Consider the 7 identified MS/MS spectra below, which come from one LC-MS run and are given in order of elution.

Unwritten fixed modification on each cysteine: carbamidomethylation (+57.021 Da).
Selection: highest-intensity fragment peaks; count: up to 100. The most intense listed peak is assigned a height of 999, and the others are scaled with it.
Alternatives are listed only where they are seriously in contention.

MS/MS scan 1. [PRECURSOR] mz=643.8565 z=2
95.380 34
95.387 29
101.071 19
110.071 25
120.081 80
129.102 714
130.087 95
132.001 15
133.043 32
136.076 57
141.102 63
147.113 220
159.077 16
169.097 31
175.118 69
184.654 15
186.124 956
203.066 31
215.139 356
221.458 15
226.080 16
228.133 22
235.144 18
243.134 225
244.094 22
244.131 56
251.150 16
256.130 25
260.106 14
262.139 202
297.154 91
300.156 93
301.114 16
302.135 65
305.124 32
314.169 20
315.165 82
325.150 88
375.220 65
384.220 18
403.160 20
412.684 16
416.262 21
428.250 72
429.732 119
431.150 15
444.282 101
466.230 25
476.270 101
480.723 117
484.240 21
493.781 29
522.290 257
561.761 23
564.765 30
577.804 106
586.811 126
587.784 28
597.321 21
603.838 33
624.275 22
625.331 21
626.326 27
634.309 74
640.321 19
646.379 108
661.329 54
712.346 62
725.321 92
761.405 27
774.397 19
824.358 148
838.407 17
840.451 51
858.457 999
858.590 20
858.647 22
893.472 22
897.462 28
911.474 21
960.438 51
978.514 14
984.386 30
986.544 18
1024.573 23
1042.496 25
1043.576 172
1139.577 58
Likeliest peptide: LEGKPDGLTIDK isolated at M+1 (99%)
Fragment matches: 129.10 is y1-H2O+, 130.09 is y1-NH3+, 147.11 is y1+, 186.12 is internal-GK, 215.14 is a2+, 243.13 is b2+, 244.13 is y2-H2O+, 262.14 is y2+, 297.15 is internal-EGK-H2O, 300.16 is b3+, 315.17 is internal-EGK, 375.22 is y3+, 428.25 is b4+, 429.73 is y8++, 476.27 is y4+, 484.24 is internal-PDGLT, 493.78 is y9++, 522.29 is y10++, 577.80 is y11-H2O++, 586.81 is y11++, 597.32 is internal-PDGLTI, 640.32 is b6+, 646.38 is y6+, 761.41 is y7+, 840.45 is y8-H2O+, 858.46 is y8+, 893.47 is b9-H2O+, 911.47 is b9+, 986.54 is y9+, 1024.57 is b10+, 1043.58 is y10+, 1139.58 is b11+

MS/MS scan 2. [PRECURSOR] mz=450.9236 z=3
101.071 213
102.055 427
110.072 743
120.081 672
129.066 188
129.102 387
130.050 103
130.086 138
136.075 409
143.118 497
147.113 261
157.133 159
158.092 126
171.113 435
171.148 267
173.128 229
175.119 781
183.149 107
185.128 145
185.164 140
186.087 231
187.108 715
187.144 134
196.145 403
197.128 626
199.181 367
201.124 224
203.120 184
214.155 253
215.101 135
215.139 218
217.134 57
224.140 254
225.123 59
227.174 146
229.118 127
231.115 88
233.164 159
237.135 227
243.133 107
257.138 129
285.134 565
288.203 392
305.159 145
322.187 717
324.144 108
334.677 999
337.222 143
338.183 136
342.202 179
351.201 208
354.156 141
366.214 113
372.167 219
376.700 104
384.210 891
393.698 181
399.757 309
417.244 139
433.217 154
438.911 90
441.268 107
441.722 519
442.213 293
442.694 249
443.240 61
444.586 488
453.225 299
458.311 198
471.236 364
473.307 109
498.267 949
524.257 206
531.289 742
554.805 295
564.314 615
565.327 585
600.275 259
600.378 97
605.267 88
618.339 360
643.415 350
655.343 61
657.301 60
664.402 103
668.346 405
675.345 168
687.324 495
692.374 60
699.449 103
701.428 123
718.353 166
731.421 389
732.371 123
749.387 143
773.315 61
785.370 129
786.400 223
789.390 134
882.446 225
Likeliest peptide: QLILDVHNELR isolated at M+1 (99%)
Fragment matches: 101.07 is a1+, 102.06 is E immonium, 110.07 is H immonium, 158.09 is y1-NH3+, 175.12 is y1+, 214.16 is a2+, 224.14 is b2-H2O+, 225.12 is b2-NH3+, 288.20 is y2+, 334.68 is y5++, 337.22 is b3-H2O+, 342.20 is internal-ILD, 384.21 is y6++, 417.24 is y3+, 441.27 is internal-ILDV, 441.72 is y7++, 444.59 is p-H2O+++, 498.27 is y8++, 531.29 is y4+, 554.81 is y9++, 664.40 is b6-H2O+, 668.35 is y5+, 882.45 is y7+

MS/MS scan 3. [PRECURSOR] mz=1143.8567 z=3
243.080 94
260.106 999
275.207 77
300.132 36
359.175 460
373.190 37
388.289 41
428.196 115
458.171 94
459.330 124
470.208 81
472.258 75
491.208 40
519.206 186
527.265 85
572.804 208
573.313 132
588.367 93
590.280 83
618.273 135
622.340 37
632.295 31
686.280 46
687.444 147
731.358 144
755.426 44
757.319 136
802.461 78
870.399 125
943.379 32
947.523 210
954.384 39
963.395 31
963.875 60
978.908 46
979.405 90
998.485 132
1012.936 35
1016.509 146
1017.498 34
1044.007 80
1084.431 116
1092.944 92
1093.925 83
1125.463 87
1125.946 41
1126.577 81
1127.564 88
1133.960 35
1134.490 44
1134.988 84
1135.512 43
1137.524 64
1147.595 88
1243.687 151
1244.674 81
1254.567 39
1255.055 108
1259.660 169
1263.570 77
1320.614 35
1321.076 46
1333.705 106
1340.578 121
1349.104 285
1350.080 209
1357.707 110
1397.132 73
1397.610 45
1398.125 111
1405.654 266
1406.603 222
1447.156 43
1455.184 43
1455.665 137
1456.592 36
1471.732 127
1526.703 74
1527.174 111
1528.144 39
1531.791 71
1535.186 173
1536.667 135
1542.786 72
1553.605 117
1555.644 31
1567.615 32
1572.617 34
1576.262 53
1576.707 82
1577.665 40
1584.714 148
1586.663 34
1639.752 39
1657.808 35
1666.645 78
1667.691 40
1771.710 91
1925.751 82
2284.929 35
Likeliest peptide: MQVCVLGDQQHCDEANANNVPNMDVEALKK isolated at M+2 (99%)
Fragment matches: 243.08 is b2-NH3+, 260.11 is b2+, 275.21 is y2+, 300.13 is internal-NAN, 359.18 is b3+, 373.19 is internal-CVL, 388.29 is y3+, 458.17 is internal-PNMD, 459.33 is y4+, 472.26 is internal-VCVL, 491.21 is a4+, 519.21 is b4+, 572.80 is y10++, 588.37 is y5+, 590.28 is a5+, 618.27 is b5+, 622.34 is y11++, 686.28 is internal-PNMDVE, 687.44 is y6+, 731.36 is b6+, 802.46 is y7+, 943.38 is b16++, 978.91 is b17++, 979.41 is b17++ 13C, 1084.43 is b19-NH3++, 1092.94 is b19++, 1126.58 is y10-H2O+, 1127.56 is y10-NH3+, 1133.96 is b20-NH3++, 1137.52 is p-NH3+++, 1243.69 is y11+, 1254.57 is y22-NH3++, 1320.61 is y23++, 1340.58 is y24-NH3++, 1349.10 is y24++, 1357.71 is y12+, 1397.13 is y25-NH3++, 1405.65 is y25++, 1455.18 is y26++, 1456.59 is b12+, 1471.73 is y13+, 1526.70 is y27-NH3++, 1535.19 is y27++, 1542.79 is y14+, 1553.61 is b13-H2O+, 1584.71 is y28++, 1639.75 is y29-H2O++, 1771.71 is b15+

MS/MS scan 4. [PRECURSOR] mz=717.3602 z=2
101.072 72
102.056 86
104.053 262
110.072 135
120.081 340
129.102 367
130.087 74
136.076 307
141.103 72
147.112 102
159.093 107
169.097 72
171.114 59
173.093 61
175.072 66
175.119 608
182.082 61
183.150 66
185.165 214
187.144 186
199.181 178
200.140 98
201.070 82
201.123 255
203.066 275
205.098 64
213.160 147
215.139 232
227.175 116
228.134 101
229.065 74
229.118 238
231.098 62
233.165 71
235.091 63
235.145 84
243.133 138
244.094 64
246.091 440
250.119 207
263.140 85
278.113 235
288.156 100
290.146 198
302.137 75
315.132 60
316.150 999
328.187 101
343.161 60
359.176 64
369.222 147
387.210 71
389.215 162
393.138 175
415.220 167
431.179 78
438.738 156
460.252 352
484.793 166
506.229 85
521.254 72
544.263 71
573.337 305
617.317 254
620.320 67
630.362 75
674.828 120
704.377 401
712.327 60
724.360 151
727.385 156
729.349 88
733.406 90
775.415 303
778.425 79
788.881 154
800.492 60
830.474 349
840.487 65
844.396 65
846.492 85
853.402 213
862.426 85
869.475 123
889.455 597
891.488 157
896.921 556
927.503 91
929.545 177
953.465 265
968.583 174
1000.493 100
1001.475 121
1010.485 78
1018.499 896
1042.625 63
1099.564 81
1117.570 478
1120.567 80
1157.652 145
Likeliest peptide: SDIVENAMLAVDR isolated at M+1 (99%)
Fragment matches: 102.06 is E immonium, 104.05 is M immonium, 175.07 is a2+, 175.12 is y1+, 203.07 is b2+, 288.16 is a3+, 290.15 is y2+, 315.13 is internal-ENA, 316.15 is b3+, 328.19 is internal-DIV, 343.16 is internal-VEN, 387.21 is internal-AMLA, 389.22 is y3+, 415.22 is b4+, 460.25 is y4+, 544.26 is b5+, 573.34 is y5+, 704.38 is y6+, 729.35 is b7+, 775.42 is y7+, 889.46 is y8+, 1000.49 is y9-H2O+, 1001.48 is y9-NH3+, 1018.50 is y9+, 1099.56 is y10-H2O+, 1117.57 is y10+

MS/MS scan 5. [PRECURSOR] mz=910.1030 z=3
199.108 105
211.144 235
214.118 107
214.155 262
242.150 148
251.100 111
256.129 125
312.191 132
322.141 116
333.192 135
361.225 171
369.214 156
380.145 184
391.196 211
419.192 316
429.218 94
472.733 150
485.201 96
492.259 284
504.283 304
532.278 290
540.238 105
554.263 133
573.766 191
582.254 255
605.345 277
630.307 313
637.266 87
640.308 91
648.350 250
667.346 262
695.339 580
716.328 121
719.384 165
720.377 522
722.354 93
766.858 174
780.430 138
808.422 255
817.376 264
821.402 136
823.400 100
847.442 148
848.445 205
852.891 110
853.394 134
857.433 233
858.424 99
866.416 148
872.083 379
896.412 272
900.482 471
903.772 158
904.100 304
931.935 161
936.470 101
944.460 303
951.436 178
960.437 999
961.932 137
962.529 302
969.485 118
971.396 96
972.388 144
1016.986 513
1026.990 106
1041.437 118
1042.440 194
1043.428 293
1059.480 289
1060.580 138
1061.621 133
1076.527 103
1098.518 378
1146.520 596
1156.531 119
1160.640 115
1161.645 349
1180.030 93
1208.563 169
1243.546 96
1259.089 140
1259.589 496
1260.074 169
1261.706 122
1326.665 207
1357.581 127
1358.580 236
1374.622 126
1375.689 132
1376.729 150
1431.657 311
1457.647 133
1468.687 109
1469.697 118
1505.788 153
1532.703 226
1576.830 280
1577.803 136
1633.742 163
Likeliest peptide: LPTGYYIGASATTGDLSDSHDIMSVR isolated at M+1 (99%)
Fragment matches: 199.11 is internal-PT, 211.14 is b2+, 242.15 is internal-IGA, 256.13 is internal-PTG, 312.19 is b3+, 322.14 is internal-TGY, 361.23 is y3+, 369.21 is b4+, 419.19 is internal-PTGY, 429.22 is y7++, 472.73 is y8++, 485.20 is internal-TGYY, 492.26 is y4+, 504.28 is a5+, 532.28 is b5+, 573.77 is y10++, 582.25 is internal-PTGYY, 605.35 is y5+, 630.31 is y11++, 667.35 is a6+, 695.34 is b6+, 716.33 is y13++, 720.38 is y6+, 766.86 is y14++, 780.43 is a7+, 808.42 is b7+, 817.38 is y15++, 847.44 is b8-H2O+, 848.45 is b8-H2O+ 13C, 852.89 is y16++, 853.39 is y16++ 13C, 857.43 is y7+, 896.41 is y17++, 903.77 is p-H2O+++, 904.10 is p-NH3+++, 931.94 is y18++, 936.47 is b9+, 944.46 is y8+, 951.44 is y19-H2O++, 960.44 is y19++, 1016.99 is y20++, 1059.48 is y9+, 1076.53 is b11-H2O+, 1098.52 is y21++, 1146.52 is y10+, 1180.03 is y22++, 1208.56 is y23++, 1259.09 is y24++, 1259.59 is y11+, 1357.58 is y12-NH3+, 1358.58 is y12-NH3+ 13C, 1374.62 is y12+, 1431.66 is y13+, 1468.69 is b15+, 1469.70 is b15+ 13C, 1532.70 is y14+, 1633.74 is y15+

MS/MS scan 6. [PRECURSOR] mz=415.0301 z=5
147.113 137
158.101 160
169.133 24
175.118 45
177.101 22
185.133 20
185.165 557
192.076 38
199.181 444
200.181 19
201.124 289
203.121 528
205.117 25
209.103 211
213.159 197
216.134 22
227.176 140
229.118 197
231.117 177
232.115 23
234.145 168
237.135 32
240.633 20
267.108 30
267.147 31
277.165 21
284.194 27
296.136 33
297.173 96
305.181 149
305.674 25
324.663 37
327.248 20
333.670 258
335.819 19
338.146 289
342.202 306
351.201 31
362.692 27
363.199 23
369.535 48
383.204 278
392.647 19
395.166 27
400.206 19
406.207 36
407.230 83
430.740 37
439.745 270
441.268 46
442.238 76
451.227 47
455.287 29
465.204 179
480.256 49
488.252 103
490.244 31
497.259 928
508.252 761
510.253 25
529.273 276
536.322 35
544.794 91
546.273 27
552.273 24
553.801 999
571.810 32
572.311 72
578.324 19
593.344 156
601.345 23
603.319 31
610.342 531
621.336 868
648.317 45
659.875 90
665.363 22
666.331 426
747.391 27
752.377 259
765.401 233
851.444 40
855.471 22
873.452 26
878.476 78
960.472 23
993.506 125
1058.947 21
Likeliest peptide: AHELGLMVLLDIVHSHASK isolated at M+1 (99%)
Fragment matches: 147.11 is y1+, 185.17 is internal-VL-CO, 199.18 is internal-LL-CO, 200.18 is internal-LL-CO 13C, 201.12 is internal-LD-CO, 203.12 is internal-MV-CO, 209.10 is b2+, 213.16 is internal-VL, 216.13 is y2-H2O+, 227.18 is internal-LL, 229.12 is internal-LD, 231.12 is internal-MV, 234.15 is y2+, 237.14 is internal-VH, 267.11 is internal-HE, 296.14 is internal-SHA, 305.18 is y3+, 324.66 is y6-H2O++, 333.67 is y6++, 338.15 is b3+, 342.20 is internal-LLD, 369.54 is y10+++, 383.20 is y7++, 407.23 is y11+++, 430.74 is y8-H2O++, 439.75 is y8++, 441.27 is internal-VLLD, 442.24 is y4+, 451.23 is b4+, 455.29 is internal-LLDI, 480.26 is a5+, 488.25 is y9-H2O++, 490.24 is b5-H2O+, 497.26 is y9++, 508.25 is b5+, 529.27 is y5+, 544.79 is y10-H2O++, 553.80 is y10++, 578.32 is y16+++, 593.34 is a6+, 603.32 is b6-H2O+, 610.34 is y11++, 621.34 is b6+, 648.32 is y6-H2O+, 659.88 is y12++, 666.33 is y6+, 747.39 is y7-H2O+, 752.38 is b7+, 765.40 is y7+, 851.44 is b8+, 878.48 is y8+, 993.51 is y9+

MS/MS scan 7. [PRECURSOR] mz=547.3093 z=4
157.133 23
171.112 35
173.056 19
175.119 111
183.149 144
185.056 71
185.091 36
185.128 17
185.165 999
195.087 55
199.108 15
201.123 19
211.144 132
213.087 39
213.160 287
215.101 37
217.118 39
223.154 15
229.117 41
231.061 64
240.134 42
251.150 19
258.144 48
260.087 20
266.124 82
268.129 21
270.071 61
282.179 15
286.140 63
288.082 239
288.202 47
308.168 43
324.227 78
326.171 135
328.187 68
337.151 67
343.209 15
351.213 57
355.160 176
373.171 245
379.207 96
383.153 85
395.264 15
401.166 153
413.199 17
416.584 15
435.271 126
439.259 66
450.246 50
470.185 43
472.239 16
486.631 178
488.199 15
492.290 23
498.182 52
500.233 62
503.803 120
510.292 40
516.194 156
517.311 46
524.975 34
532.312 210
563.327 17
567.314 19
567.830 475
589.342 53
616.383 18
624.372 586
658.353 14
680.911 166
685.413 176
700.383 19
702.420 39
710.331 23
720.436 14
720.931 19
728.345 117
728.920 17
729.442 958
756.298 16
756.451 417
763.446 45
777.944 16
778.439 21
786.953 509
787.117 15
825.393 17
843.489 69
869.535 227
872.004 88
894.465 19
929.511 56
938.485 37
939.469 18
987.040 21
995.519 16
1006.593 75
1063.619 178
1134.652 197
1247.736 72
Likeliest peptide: LVDN[Deamidated]GIDPLLAGHIAHLFIR isolated at M+1 (90%)
Fragment matches: 157.13 is internal-LA-CO, 171.11 is internal-GI, 173.06 is internal-N[Deamidated]G, 175.12 is y1+, 183.15 is internal-PL-CO, 185.09 is internal-DP-CO, 185.13 is internal-LA, 185.17 is a2+, 195.09 is internal-GH, 201.12 is internal-ID-CO, 211.14 is internal-PL, 213.09 is internal-DP, 213.16 is b2+, 215.10 is internal-VD, 223.15 is internal-HI-CO, 229.12 is internal-ID, 231.06 is internal-DN[Deamidated], 251.15 is internal-HI, 266.12 is internal-AGH, 286.14 is internal-N[Deamidated]GI, 288.08 is internal-DN[Deamidated]G, 288.20 is y2+, 324.23 is internal-PLL, 326.17 is internal-IDP, 328.19 is b3+, 343.21 is y5++, 379.21 is internal-LAGH, 395.26 is internal-PLLA, 401.17 is internal-DN[Deamidated]GI, 416.58 is y11+++, 435.27 is y3+, 472.24 is a5+, 486.63 is y13+++, 500.23 is b5+, 503.80 is y8++, 524.98 is y14+++, 532.31 is y9++, 567.83 is y10++, 589.34 is internal-PLLAGH, 624.37 is y11++, 658.35 is y18+++, 680.91 is y12++, 685.41 is y5+, 710.33 is b7-H2O+, 720.93 is y13-NH3++, 728.35 is b7+, 729.44 is y13++, 756.45 is y6+, 777.94 is y14-H2O++, 778.44 is y14-NH3++, 786.95 is y14++, 825.39 is b8+, 843.49 is y15++, 869.54 is y7+, 872.00 is y16++, 929.51 is y17++, 938.49 is b9+, 987.04 is y18++, 1006.59 is y8+, 1063.62 is y9+, 1134.65 is y10+, 1247.74 is y11+

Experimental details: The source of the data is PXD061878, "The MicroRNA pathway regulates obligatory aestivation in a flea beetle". The sample originates from Psylliodes chrysocephalus. Conditions of this sample: material: whole body, adult females (pool of 4). Proteolysis was carried out with trypsin. How were the spectra acquired? On Q Exactive, using HCD.